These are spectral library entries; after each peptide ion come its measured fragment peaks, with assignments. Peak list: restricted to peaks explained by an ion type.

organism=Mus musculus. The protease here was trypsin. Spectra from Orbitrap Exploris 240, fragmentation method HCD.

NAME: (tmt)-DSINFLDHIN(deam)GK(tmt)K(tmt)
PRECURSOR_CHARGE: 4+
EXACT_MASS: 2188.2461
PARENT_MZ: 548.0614
#mass/charge | height | Annotation
1034.5195 | 30 | b7+
806.4100 | 42 | b5+
778.4172 | 22 | a5+
659.3443 | 100 | b4+
635.8707 | 33 | y7++
578.3574 | 34 | y6++
545.3054 | 27 | b3+
517.3099 | 16 | a3+
509.8287 | 43 | y5++
453.2869 | 47 | y4++
432.2221 | 25 | b2+
395.7753 | 39 | y3++
385.9086 | 9 | y6+++
376.2709 | 22 | y1+
253.0891 | 11 | internal-DH
251.1464 | 8 | internal-HI
230.1664 | 57 | cleaved tag
120.0790 | 78 | immonium F
110.0697 | 82 | immonium H
END
Assignment confidence: 0.99

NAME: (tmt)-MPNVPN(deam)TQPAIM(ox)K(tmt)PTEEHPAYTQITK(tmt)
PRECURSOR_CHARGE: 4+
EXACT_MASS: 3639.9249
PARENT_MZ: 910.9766
#mass/charge | height | Annotation
1287.7012 | 10 | y9+
1177.5884 | 6 | b17++
1150.6475 | 53 | y8+
1112.5408 | 29 | b8+
1084.5486 | 6 | a8+
1053.5964 | 17 | y7+
984.4869 | 15 | b7+
982.5618 | 35 | y6+
966.4742 | 7 | b7-H2O+
883.4395 | 31 | b6+
872.4431 | 6 | y13++
819.5004 | 51 | y5+
718.4539 | 28 | y4+
701.4287 | 14 | y4-NH3+
674.3403 | 6 | internal-PAYTQI
671.3641 | 100 | b4+
643.3696 | 42 | a4+
594.2409 | 5 | internal-PTEEH
590.3984 | 49 | y3+
575.8276 | 15 | y8++
572.2969 | 38 | b3+
561.2574 | 9 | internal-PAYTQ
544.3030 | 7 | a3+
477.3160 | 69 | y2+
442.1859 | 11 | internal-PN(deam)TQ
376.2701 | 25 | y1+
361.2049 | 45 | b1+
333.2105 | 20 | a1+
332.1558 | 12 | internal-AIM(ox)
314.1296 | 6 | internal-PN(deam)T
311.1662 | 9 | internal-PNV
296.1187 | 7 | internal-PN(deam)T-H2O
230.1664 | 66 | cleaved tag
230.1099 | 7 | internal-TQ
213.0835 | 10 | internal-PN(deam)
212.0997 | 18 | internal-PN
169.0946 | 30 | internal-PA
141.1003 | 9 | internal-PA-CO
136.0737 | 10 | immonium Y
110.0698 | 37 | immonium H
END
Assignment confidence: 0.95

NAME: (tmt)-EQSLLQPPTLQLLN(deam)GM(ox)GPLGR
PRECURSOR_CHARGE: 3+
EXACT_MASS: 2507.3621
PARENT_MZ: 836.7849
#mass/charge | height | Annotation
1516.8170 | 6 | y15-CH4SO+
1419.7721 | 7 | y14-CH4SO+
1221.6708 | 5 | y12-CH4SO+
1172.5878 | 4 | y11+
1108.5914 | 10 | y11-CH4SO+
1044.5306 | 8 | y10+
980.5353 | 15 | y10-CH4SO+
931.4472 | 15 | y9+
928.5146 | 100 | b6+
900.5193 | 21 | a6+
867.4530 | 32 | y9-CH4SO+
818.3694 | 22 | y8+
800.4583 | 77 | b5+
791.4153 | 7 | y15++ isotope
790.9141 | 6 | y15++
772.4628 | 14 | a5+
758.9152 | 14 | y15-CH4SO++
754.3712 | 40 | y8-CH4SO+
703.3428 | 19 | y7+
687.3758 | 95 | b4+
669.3664 | 10 | b4-H2O+
659.3820 | 22 | a4+
650.3764 | 10 | internal-PPTLQL
639.3471 | 67 | y7-CH4SO+
574.2945 | 54 | b3+
556.2844 | 12 | b3-H2O+
546.3007 | 5 | a3+
537.2944 | 30 | internal-PPTLQ
499.2908 | 13 | y5+
487.2636 | 17 | b2+
442.2710 | 5 | y4+
440.2447 | 5 | internal-PTLQ
409.2383 | 9 | internal-PPTL
359.2072 | 11 | b1+
296.1559 | 18 | internal-PPT
278.1457 | 13 | internal-PPT-H2O
242.1461 | 7 | internal-LQ
232.1369 | 9 | y2+
230.1666 | 18 | cleaved tag
199.1048 | 7 | internal-PT
195.1096 | 6 | internal-PP
181.0945 | 9 | internal-PT-H2O
175.1163 | 10 | y1+
171.1102 | 6 | internal-LG
END
Assignment confidence: 0.99

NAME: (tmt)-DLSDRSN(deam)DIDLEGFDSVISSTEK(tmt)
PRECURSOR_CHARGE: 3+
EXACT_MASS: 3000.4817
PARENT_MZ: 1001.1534
#mass/charge | height | Annotation
1398.7133 | 7 | y11+
1361.6190 | 10 | b10+
1344.5957 | 6 | b10-NH3+
1341.6813 | 6 | y10+
1194.6211 | 8 | y9+
1133.5095 | 11 | b8+
1116.4857 | 11 | b8-NH3+
1079.5951 | 22 | y8+
1054.9817 | 6 | b17++
1041.4821 | 9 | y17-NH3++
1018.4877 | 22 | b7+
1005.4441 | 17 | b16++
996.9401 | 18 | b16-NH3++
996.4371 | 8 | b16-H2O++
995.4814 | 8 | p-NH3+++
992.5670 | 9 | y7+
961.9252 | 28 | b15++
904.4128 | 6 | b14++
893.4987 | 45 | y6+
831.3854 | 20 | b13++ isotope
830.8824 | 17 | b13++
802.8749 | 22 | b12++ isotope
802.3702 | 18 | b12++
799.4039 | 13 | b5-NH3+
780.4164 | 95 | y5+
762.4078 | 6 | y5-H2O+
737.8522 | 9 | b11++
693.3853 | 30 | y4+
681.3101 | 76 | b10++
660.3294 | 32 | b4+
606.3556 | 23 | y3+
567.7596 | 49 | b8++ isotope
567.2584 | 48 | b8++
509.7456 | 100 | b7++
505.3115 | 27 | y2+
458.2739 | 8 | b2+
408.7172 | 7 | b5++
376.2693 | 33 | y1+
359.1620 | 9 | internal-SDR
345.1924 | 18 | b1+
230.1664 | 53 | cleaved tag
201.1204 | 6 | internal-LS
120.0792 | 16 | immonium F
END
Assignment confidence: 0.98

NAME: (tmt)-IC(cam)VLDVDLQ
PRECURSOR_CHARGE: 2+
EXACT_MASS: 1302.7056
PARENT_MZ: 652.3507
#mass/charge | height | Annotation
1044.5405 | 74 | b7+
830.4509 | 100 | b5+
715.4260 | 44 | b4+
602.3438 | 55 | b3+
574.3488 | 45 | a3+
503.2781 | 68 | b2+
343.2477 | 35 | b1+
230.1665 | 29 | cleaved tag
147.0744 | 80 | y1+
END
Assignment confidence: 0.99